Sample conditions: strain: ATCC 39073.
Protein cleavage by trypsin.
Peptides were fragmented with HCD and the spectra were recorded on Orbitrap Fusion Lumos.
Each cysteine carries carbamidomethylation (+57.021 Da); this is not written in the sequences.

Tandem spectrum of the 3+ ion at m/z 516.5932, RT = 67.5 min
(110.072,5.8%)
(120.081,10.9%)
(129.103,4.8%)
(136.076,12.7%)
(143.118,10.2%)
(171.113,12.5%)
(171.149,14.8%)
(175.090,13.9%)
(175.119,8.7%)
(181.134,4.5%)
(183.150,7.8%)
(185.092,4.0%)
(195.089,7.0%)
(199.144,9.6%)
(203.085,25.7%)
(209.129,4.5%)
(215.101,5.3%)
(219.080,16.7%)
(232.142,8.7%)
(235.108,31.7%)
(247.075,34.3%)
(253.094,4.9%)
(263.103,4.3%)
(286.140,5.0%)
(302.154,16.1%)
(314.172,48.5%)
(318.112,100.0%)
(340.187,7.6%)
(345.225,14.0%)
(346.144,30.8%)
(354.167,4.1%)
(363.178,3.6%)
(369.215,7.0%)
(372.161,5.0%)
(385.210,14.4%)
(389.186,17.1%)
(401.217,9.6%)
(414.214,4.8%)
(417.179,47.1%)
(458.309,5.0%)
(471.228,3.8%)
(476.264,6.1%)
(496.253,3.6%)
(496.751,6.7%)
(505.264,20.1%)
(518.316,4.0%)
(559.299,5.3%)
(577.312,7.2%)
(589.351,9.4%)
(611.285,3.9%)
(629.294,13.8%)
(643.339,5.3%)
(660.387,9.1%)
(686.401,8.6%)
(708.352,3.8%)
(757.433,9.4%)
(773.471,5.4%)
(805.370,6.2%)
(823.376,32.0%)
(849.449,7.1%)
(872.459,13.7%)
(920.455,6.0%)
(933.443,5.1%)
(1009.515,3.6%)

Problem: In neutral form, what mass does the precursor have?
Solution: In daltons, 1546.758, from (m/z − 1.00728) × 3.

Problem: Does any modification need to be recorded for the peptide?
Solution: No, nothing to report.

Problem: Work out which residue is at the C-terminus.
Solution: That is arginine (R).

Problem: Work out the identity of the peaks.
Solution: y1 at 175.119 | y2 at 232.142 | y3 at 345.225 | y4 at 458.309 | y7 at 686.401 | y8 at 757.433 | y9 at 872.459 | y10 at 1009.515 | y10++ at 505.264 | y12++ at 643.339 | b2 at 263.103 | y10-H2O++ at 496.253 | y10-NH3++ at 496.751 | y13-NH3++ at 708.352 | a2 at 235.108 | internal-YIH at 414.214 | Imm-H at 110.072 | Imm-F at 120.081 | Imm-Y at 136.076

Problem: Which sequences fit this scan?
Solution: DFYIHDAGGNLIGR
Confidence: very high, 99%
Likely interfering peptide: EELAAMLVR [z=2] - y4 at 518.316 | y5 at 589.351 | y6 at 660.387 | y7 at 773.471